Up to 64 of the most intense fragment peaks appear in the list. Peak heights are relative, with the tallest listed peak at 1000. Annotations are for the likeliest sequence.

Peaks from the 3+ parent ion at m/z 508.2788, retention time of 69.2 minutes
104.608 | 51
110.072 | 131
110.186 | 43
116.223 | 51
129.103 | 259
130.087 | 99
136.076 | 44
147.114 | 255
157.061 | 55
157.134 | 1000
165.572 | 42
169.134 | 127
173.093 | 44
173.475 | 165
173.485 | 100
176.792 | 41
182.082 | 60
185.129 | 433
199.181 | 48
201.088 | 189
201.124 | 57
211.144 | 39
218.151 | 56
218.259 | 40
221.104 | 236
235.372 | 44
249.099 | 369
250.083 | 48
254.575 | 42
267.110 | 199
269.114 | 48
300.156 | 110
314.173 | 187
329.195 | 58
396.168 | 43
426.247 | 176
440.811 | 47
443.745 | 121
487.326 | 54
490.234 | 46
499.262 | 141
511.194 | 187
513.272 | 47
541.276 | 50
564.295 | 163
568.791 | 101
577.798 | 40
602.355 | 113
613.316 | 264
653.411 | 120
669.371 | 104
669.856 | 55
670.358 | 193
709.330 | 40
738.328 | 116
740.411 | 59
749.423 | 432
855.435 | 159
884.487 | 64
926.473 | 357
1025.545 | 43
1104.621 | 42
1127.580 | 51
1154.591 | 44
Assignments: 147.114 y1+, 218.151 y2+, 426.247 y4+, 541.276 y5+, 669.371 y6+, 740.411 y7+, 855.435 y8+, 926.473 y9+, 1025.545 y10+, 513.272 y10++, 1154.591 y11+, 577.798 y11++, 613.316 y12++, 669.856 y13++, 185.129 b2+, 129.103 y1-H2O+, 130.087 y1-NH3+, 201.124 y2-NH3+, 568.791 y11-H2O++, 157.134 a2+, 173.093 internal AE-CO, 201.088 internal AE, 300.156 internal AEV, 314.173 internal IAE, 110.072 Imm-H
Candidate peptides:
1. AIIAEVADAKDHAAK | 99%
Modifications: none
Chemical formula: C66H111N19O22
Theoretical neutral mass: 1521.8151 Da
Precursor mass error: -0.4 ppm
Explained intensity: 52%
Cleavages seen: 12 of 14
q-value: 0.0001
Neutral mass: 1521.815 Da

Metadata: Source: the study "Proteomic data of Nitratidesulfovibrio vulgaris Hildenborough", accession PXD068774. Organism: Nitratidesulfovibrio vulgaris str. Hildenborough. Sample details: strain: Hildenborough DSM 644; material: whole cell pellet; treatment: no sulfamethoxazole; dose: 0 µM; medium: hydrogen, acetate, sulfate; time: day 31, late stationary phase; extract: tryptic digest of crude extract. Proteins were cut into peptides with trypsin. MS2 spectra: HCD, acquired on Orbitrap Fusion.